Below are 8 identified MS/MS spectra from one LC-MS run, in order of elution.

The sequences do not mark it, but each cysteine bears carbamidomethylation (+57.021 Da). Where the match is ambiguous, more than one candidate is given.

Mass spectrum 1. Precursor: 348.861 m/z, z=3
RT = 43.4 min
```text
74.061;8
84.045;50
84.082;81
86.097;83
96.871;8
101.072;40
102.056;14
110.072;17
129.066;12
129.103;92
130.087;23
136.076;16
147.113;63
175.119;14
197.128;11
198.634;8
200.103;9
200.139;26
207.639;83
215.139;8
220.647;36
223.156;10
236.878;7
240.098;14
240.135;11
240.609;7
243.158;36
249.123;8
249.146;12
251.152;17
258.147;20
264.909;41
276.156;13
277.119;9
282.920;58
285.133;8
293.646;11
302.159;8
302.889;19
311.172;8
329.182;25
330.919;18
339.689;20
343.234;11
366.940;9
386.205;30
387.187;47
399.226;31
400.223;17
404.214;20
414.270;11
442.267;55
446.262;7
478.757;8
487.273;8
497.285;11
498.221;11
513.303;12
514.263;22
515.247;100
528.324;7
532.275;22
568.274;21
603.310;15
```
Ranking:
1) AKEIAQQEK | 99%
Calculated monoisotopic mass: 1043.5611 Da | Intensity explained: 59% | Bond coverage: 8 of 8 | Species: Saccharomyces cerevisiae
Fragment ions:
```text
74.061;8 <y1++>
84.045;50 <Imm-E-H2O>
84.082;81 <Imm-K-NH3>
86.097;83 <Imm-L/I>
96.871;8 <none>
101.072;40 <Imm-Q>
102.056;14 <Imm-E>
110.072;17 <none>
129.066;12 <none>
129.103;92 <y1-H2O+>
130.087;23 <y1-NH3+>
136.076;16 <none>
147.113;63 <y1+>
175.119;14 <none>
197.128;11 <none>
198.634;8 <none>
200.103;9 <AQ internal>
200.139;26 <b2+>
207.639;83 <none>
215.139;8 <none>
220.647;36 <none>
223.156;10 <none>
236.878;7 <none>
240.098;14 <none>
240.135;11 <none>
240.609;7 <none>
243.158;36 <none>
249.123;8 <none>
249.146;12 <none>
251.152;17 <none>
258.147;20 <y2-H2O+>
264.909;41 <none>
276.156;13 <y2+>
277.119;9 <none>
282.920;58 <none>
285.133;8 <none>
293.646;11 <y5-NH3++>
302.159;8 <y5++>
302.889;19 <none>
311.172;8 <b3-H2O+>
329.182;25 <b3+>
330.919;18 <none>
339.689;20 <none>
343.234;11 <none>
366.940;9 <none>
386.205;30 <y3-H2O+>
387.187;47 <y3-NH3+>
399.226;31 <none>
400.223;17 <none>
404.214;20 <y3+>
414.270;11 <a4+>
442.267;55 <b4+>
446.262;7 <none>
478.757;8 <y8-NH3++>
487.273;8 <y8++>
497.285;11 <none>
498.221;11 <none>
513.303;12 <b5+>
514.263;22 <y4-H2O+>
515.247;100 <y4-NH3+>
528.324;7 <none>
532.275;22 <y4+>
568.274;21 <none>
603.310;15 <y5+>
```

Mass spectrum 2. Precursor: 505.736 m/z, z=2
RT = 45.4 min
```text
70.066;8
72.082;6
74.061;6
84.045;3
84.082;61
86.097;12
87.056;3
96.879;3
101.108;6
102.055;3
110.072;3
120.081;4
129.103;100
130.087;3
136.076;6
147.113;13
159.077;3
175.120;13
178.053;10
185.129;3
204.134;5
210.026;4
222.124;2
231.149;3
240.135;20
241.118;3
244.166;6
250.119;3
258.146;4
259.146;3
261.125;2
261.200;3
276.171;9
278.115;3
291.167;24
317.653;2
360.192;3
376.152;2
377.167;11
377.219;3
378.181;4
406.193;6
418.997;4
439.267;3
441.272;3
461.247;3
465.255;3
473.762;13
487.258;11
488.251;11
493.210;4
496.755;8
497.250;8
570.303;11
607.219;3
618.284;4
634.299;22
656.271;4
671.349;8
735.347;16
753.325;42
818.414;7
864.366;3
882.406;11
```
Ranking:
1) KEPYDCAK | 99%
Calculated monoisotopic mass: 1009.4539 Da | Intensity explained: 51% | Bond coverage: 5 of 7 | Species: Saccharomyces cerevisiae
Fragment ions:
```text
70.066;8 <Imm-P>
72.082;6 <none>
74.061;6 <none>
84.045;3 <Imm-E-H2O>
84.082;61 <Imm-K-NH3>
86.097;12 <none>
87.056;3 <none>
96.879;3 <none>
101.108;6 <a1+>
102.055;3 <Imm-E>
110.072;3 <none>
120.081;4 <none>
129.103;100 <y1-H2O+>
130.087;3 <y1-NH3+>
136.076;6 <Imm-Y>
147.113;13 <y1+>
159.077;3 <none>
175.120;13 <none>
178.053;10 <none>
185.129;3 <none>
204.134;5 <none>
210.026;4 <none>
222.124;2 <none>
231.149;3 <none>
240.135;20 <b2-H2O+>
241.118;3 <b2-NH3+>
244.166;6 <none>
250.119;3 <none>
258.146;4 <b2+>
259.146;3 <none>
261.125;2 <none>
261.200;3 <none>
276.171;9 <none>
278.115;3 <none>
291.167;24 <none>
317.653;2 <none>
360.192;3 <none>
376.152;2 <PYD internal>
377.167;11 <y6++>
377.219;3 <none>
378.181;4 <y3+>
406.193;6 <none>
418.997;4 <none>
439.267;3 <none>
441.272;3 <none>
461.247;3 <none>
465.255;3 <none>
473.762;13 <none>
487.258;11 <none>
488.251;11 <none>
493.210;4 <y4+>
496.755;8 <none>
497.250;8 <none>
570.303;11 <none>
607.219;3 <PYDCA internal>
618.284;4 <none>
634.299;22 <none>
656.271;4 <y5+>
671.349;8 <none>
735.347;16 <none>
753.325;42 <y6+>
818.414;7 <none>
864.366;3 <b7+>
882.406;11 <none>
```

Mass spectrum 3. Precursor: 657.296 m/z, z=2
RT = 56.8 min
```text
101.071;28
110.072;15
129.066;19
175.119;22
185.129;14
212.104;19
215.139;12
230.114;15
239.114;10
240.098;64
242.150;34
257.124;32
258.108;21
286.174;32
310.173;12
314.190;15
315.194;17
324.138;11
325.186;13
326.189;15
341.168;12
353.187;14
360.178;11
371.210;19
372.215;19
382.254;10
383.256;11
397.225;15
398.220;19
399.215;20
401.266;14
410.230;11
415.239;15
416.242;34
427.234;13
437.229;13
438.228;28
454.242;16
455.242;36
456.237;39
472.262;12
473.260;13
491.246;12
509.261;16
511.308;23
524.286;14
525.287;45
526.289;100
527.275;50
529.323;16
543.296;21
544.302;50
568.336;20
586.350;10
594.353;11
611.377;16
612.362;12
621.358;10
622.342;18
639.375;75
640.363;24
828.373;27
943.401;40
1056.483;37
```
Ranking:
1) EQLDDSSTQYK | 99%
Calculated monoisotopic mass: 1312.5783 Da | Intensity explained: 17% | Bond coverage: 4 of 10 | Species: Saccharomyces cerevisiae
Fragment ions:
```text
101.071;28 <Imm-Q>
110.072;15 <none>
129.066;19 <none>
175.119;22 <none>
185.129;14 <none>
212.104;19 <none>
215.139;12 <none>
230.114;15 <a2+>
239.114;10 <none>
240.098;64 <b2-H2O+>
242.150;34 <none>
257.124;32 <none>
258.108;21 <b2+>
286.174;32 <none>
310.173;12 <y2+>
314.190;15 <none>
315.194;17 <none>
324.138;11 <none>
325.186;13 <none>
326.189;15 <none>
341.168;12 <none>
353.187;14 <none>
360.178;11 <none>
371.210;19 <none>
372.215;19 <none>
382.254;10 <none>
383.256;11 <none>
397.225;15 <none>
398.220;19 <none>
399.215;20 <none>
401.266;14 <none>
410.230;11 <none>
415.239;15 <none>
416.242;34 <none>
427.234;13 <none>
437.229;13 <none>
438.228;28 <none>
454.242;16 <none>
455.242;36 <none>
456.237;39 <none>
472.262;12 <none>
473.260;13 <none>
491.246;12 <none>
509.261;16 <none>
511.308;23 <none>
524.286;14 <none>
525.287;45 <none>
526.289;100 <none>
527.275;50 <none>
529.323;16 <none>
543.296;21 <none>
544.302;50 <none>
568.336;20 <none>
586.350;10 <none>
594.353;11 <none>
611.377;16 <none>
612.362;12 <none>
621.358;10 <none>
622.342;18 <none>
639.375;75 <none>
640.363;24 <none>
828.373;27 <y7+>
943.401;40 <y8+>
1056.483;37 <y9+>
```

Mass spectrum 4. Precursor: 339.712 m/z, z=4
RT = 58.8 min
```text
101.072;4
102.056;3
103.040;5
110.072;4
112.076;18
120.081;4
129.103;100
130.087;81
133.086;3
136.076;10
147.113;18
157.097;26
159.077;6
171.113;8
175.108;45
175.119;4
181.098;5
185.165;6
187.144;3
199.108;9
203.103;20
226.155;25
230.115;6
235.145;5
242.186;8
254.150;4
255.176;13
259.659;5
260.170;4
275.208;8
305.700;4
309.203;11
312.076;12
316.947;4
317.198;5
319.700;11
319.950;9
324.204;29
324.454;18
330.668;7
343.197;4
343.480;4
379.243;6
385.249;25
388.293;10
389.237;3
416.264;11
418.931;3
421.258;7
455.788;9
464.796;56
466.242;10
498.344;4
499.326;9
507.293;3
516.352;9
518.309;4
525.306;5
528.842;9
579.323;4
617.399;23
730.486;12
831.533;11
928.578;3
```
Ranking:
1) TTPKPTLTQLKK | 99%
Calculated monoisotopic mass: 1354.8184 Da | Intensity explained: 67% | Bond coverage: 11 of 11 | Species: Saccharomyces cerevisiae
Fragment ions:
```text
101.072;4 <Imm-Q>
102.056;3 <none>
103.040;5 <none>
110.072;4 <none>
112.076;18 <none>
120.081;4 <none>
129.103;100 <y1-H2O+>
130.087;81 <y1-NH3+>
133.086;3 <none>
136.076;10 <none>
147.113;18 <y1+>
157.097;26 <none>
159.077;6 <none>
171.113;8 <TP-CO internal>
175.108;45 <a2+>
175.119;4 <none>
181.098;5 <TP-H2O internal>
185.165;6 <none>
187.144;3 <none>
199.108;9 <TP internal>
203.103;20 <b2+>
226.155;25 <PK internal>
230.115;6 <TQ internal>
235.145;5 <none>
242.186;8 <LK internal>
254.150;4 <b5-H2O++>
255.176;13 <none>
259.659;5 <none>
260.170;4 <none>
275.208;8 <y2+>
305.700;4 <none>
309.203;11 <y5++>
312.076;12 <none>
316.947;4 <none>
317.198;5 <none>
319.700;11 <none>
319.950;9 <none>
324.204;29 <none>
324.454;18 <none>
330.668;7 <none>
343.197;4 <LTQ internal>
343.480;4 <none>
379.243;6 <none>
385.249;25 <y10+++>
388.293;10 <y3+>
389.237;3 <none>
416.264;11 <none>
418.931;3 <y11+++>
421.258;7 <none>
455.788;9 <y8-H2O++>
464.796;56 <y8++>
466.242;10 <none>
498.344;4 <y4-H2O+>
499.326;9 <y4-NH3+>
507.293;3 <b5-H2O+>
516.352;9 <y4+>
518.309;4 <none>
525.306;5 <b5+>
528.842;9 <y9++>
579.323;4 <none>
617.399;23 <y5+>
730.486;12 <y6+>
831.533;11 <y7+>
928.578;3 <y8+>
```

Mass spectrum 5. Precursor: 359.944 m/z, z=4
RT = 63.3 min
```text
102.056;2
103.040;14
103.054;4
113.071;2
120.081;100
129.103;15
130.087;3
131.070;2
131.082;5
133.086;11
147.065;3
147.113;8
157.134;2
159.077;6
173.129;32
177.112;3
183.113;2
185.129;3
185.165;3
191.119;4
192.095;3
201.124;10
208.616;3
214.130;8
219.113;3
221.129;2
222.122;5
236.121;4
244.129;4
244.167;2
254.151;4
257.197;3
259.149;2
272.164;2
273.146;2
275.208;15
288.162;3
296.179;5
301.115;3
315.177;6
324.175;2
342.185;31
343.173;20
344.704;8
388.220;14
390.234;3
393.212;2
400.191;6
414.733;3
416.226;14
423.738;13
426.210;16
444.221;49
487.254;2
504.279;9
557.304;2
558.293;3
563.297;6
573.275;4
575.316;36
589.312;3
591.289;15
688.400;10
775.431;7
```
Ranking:
1) RGETFASLANDKK | 99%
Calculated monoisotopic mass: 1435.7419 Da | Intensity explained: 80% | Bond coverage: 11 of 12 | Species: Saccharomyces cerevisiae
Fragment ions:
```text
102.056;2 <Imm-E>
103.040;14 <none>
103.054;4 <none>
113.071;2 <none>
120.081;100 <Imm-F>
129.103;15 <y1-H2O+>
130.087;3 <y1-NH3+>
131.070;2 <none>
131.082;5 <AS-CO internal>
133.086;11 <none>
147.065;3 <none>
147.113;8 <y1+>
157.134;2 <LA-CO internal>
159.077;6 <AS internal>
173.129;32 <SL-CO internal>
177.112;3 <none>
183.113;2 <SL-H2O internal>
185.129;3 <LA internal>
185.165;3 <none>
191.119;4 <FA-CO internal>
192.095;3 <none>
201.124;10 <SL internal>
208.616;3 <none>
214.130;8 <b2+>
219.113;3 <FA internal>
221.129;2 <none>
222.122;5 <none>
236.121;4 <none>
244.129;4 <y4-NH3++>
244.167;2 <none>
254.151;4 <none>
257.197;3 <y2-H2O+>
259.149;2 <y7+++>
272.164;2 <none>
273.146;2 <none>
275.208;15 <y2+>
288.162;3 <y5++>
296.179;5 <none>
301.115;3 <AND internal>
315.177;6 <a3+>
324.175;2 <none>
342.185;31 <none>
343.173;20 <b3+>
344.704;8 <y6++>
388.220;14 <y7++>
390.234;3 <y3+>
393.212;2 <none>
400.191;6 <none>
414.733;3 <y8-H2O++>
416.226;14 <a4+>
423.738;13 <y8++>
426.210;16 <b4-H2O+>
444.221;49 <b4+>
487.254;2 <y4-NH3+>
504.279;9 <y4+>
557.304;2 <y5-H2O+>
558.293;3 <y5-NH3+>
563.297;6 <a5+>
573.275;4 <b5-H2O+>
575.316;36 <y5+>
589.312;3 <none>
591.289;15 <b5+>
688.400;10 <y6+>
775.431;7 <y7+>
```

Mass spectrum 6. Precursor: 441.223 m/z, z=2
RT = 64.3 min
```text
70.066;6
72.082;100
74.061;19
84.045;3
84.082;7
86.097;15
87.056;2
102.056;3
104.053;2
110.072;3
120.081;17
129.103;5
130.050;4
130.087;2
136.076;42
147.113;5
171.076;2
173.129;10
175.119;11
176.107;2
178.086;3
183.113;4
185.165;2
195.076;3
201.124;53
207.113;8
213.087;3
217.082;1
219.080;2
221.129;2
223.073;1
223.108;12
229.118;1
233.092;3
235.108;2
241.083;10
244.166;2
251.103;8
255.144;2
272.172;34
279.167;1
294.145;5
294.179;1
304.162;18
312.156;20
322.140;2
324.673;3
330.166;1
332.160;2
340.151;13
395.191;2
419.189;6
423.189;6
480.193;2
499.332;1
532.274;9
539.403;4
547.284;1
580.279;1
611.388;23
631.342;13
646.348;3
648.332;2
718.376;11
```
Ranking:
1) YSVIDER | 99%
Calculated monoisotopic mass: 880.4290 Da | Intensity explained: 55% | Bond coverage: 6 of 6 | Species: Saccharomyces cerevisiae
Fragment ions:
```text
70.066;6 <none>
72.082;100 <Imm-V>
74.061;19 <none>
84.045;3 <Imm-E-H2O>
84.082;7 <none>
86.097;15 <Imm-L/I>
87.056;2 <none>
102.056;3 <Imm-E>
104.053;2 <none>
110.072;3 <none>
120.081;17 <none>
129.103;5 <none>
130.050;4 <none>
130.087;2 <none>
136.076;42 <Imm-Y>
147.113;5 <none>
171.076;2 <none>
173.129;10 <none>
175.119;11 <y1+>
176.107;2 <none>
178.086;3 <none>
183.113;4 <none>
185.165;2 <none>
195.076;3 <none>
201.124;53 <ID-CO internal>
207.113;8 <none>
213.087;3 <none>
217.082;1 <none>
219.080;2 <none>
221.129;2 <none>
223.073;1 <none>
223.108;12 <a2+>
229.118;1 <ID internal>
233.092;3 <b2-H2O+>
235.108;2 <none>
241.083;10 <none>
244.166;2 <none>
251.103;8 <b2+>
255.144;2 <none>
272.172;34 <none>
279.167;1 <none>
294.145;5 <none>
294.179;1 <none>
304.162;18 <y2+>
312.156;20 <none>
322.140;2 <none>
324.673;3 <none>
330.166;1 <none>
332.160;2 <b3-H2O+>
340.151;13 <none>
395.191;2 <none>
419.189;6 <y3+>
423.189;6 <none>
480.193;2 <none>
499.332;1 <none>
532.274;9 <y4+>
539.403;4 <none>
547.284;1 <none>
580.279;1 <none>
611.388;23 <none>
631.342;13 <y5+>
646.348;3 <none>
648.332;2 <none>
718.376;11 <y6+>
```

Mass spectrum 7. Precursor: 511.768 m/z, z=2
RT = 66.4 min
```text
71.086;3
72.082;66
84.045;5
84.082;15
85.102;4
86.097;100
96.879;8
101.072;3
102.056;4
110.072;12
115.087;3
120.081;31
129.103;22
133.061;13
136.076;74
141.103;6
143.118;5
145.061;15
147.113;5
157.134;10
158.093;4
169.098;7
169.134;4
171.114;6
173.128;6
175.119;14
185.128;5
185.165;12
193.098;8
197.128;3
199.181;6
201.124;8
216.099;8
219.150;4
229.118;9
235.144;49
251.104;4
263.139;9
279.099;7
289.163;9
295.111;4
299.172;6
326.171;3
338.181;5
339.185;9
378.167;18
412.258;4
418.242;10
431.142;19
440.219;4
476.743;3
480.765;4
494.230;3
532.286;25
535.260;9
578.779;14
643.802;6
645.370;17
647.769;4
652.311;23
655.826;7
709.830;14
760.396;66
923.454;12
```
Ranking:
1) VYDINGSVR | 99%
Calculated monoisotopic mass: 1021.5193 Da | Intensity explained: 58% | Bond coverage: 6 of 8 | Species: Saccharomyces cerevisiae
Fragment ions:
```text
71.086;3 <none>
72.082;66 <Imm-V>
84.045;5 <none>
84.082;15 <none>
85.102;4 <none>
86.097;100 <Imm-L/I>
96.879;8 <none>
101.072;3 <none>
102.056;4 <none>
110.072;12 <none>
115.087;3 <none>
120.081;31 <none>
129.103;22 <none>
133.061;13 <none>
136.076;74 <Imm-Y>
141.103;6 <none>
143.118;5 <none>
145.061;15 <GS internal>
147.113;5 <none>
157.134;10 <none>
158.093;4 <y1-NH3+>
169.098;7 <none>
169.134;4 <none>
171.114;6 <none>
173.128;6 <none>
175.119;14 <y1+>
185.128;5 <none>
185.165;12 <none>
193.098;8 <none>
197.128;3 <none>
199.181;6 <none>
201.124;8 <DI-CO internal>
216.099;8 <none>
219.150;4 <none>
229.118;9 <DI internal>
235.144;49 <a2+>
251.104;4 <YD-CO internal>
263.139;9 <b2+>
279.099;7 <YD internal>
289.163;9 <none>
295.111;4 <none>
299.172;6 <none>
326.171;3 <none>
338.181;5 <none>
339.185;9 <none>
378.167;18 <b3+>
412.258;4 <none>
418.242;10 <y4+>
431.142;19 <none>
440.219;4 <none>
476.743;3 <none>
480.765;4 <none>
494.230;3 <none>
532.286;25 <y5+>
535.260;9 <none>
578.779;14 <none>
643.802;6 <none>
645.370;17 <y6+>
647.769;4 <none>
652.311;23 <none>
655.826;7 <none>
709.830;14 <none>
760.396;66 <y7+>
923.454;12 <y8+>
```

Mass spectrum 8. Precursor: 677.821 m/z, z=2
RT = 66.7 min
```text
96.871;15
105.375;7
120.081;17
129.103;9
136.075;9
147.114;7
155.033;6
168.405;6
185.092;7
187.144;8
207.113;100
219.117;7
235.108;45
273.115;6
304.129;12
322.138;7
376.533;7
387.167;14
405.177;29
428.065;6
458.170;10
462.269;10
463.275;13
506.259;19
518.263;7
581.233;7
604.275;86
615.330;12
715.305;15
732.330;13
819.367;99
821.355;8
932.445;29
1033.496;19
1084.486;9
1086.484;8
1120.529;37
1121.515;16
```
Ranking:
1) SFSTISQPCAEK | 99%
Calculated monoisotopic mass: 1353.6235 Da | Intensity explained: 73% | Bond coverage: 7 of 11 | Species: Saccharomyces cerevisiae
Fragment ions:
```text
96.871;15 <none>
105.375;7 <none>
120.081;17 <Imm-F>
129.103;9 <y1-H2O+>
136.075;9 <none>
147.114;7 <y1+>
155.033;6 <none>
168.405;6 <none>
185.092;7 <none>
187.144;8 <none>
207.113;100 <a2+>
219.117;7 <none>
235.108;45 <b2+>
273.115;6 <none>
304.129;12 <b3-H2O+>
322.138;7 <b3+>
376.533;7 <none>
387.167;14 <none>
405.177;29 <b4-H2O+>
428.065;6 <none>
458.170;10 <PCAE internal>
462.269;10 <none>
463.275;13 <none>
506.259;19 <none>
518.263;7 <b5-H2O+>
581.233;7 <none>
604.275;86 <y5+>
615.330;12 <none>
715.305;15 <y6-NH3+>
732.330;13 <y6+>
819.367;99 <y7+>
821.355;8 <none>
932.445;29 <y8+>
1033.496;19 <y9+>
1084.486;9 <none>
1086.484;8 <none>
1120.529;37 <y10+>
1121.515;16 <none>
```

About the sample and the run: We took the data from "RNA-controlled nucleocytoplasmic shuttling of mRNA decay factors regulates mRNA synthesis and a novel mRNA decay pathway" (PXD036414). The sample was obtained from Saccharomyces cerevisiae. Sample conditions: treatment: anti-FLAG pull-down (bait Xrn1-FLAG); extract: SDS-PAGE in-gel tryptic digest. Peptides were generated by digestion with trypsin. The measurements used Q Exactive as the mass spectrometer and HCD for fragmentation.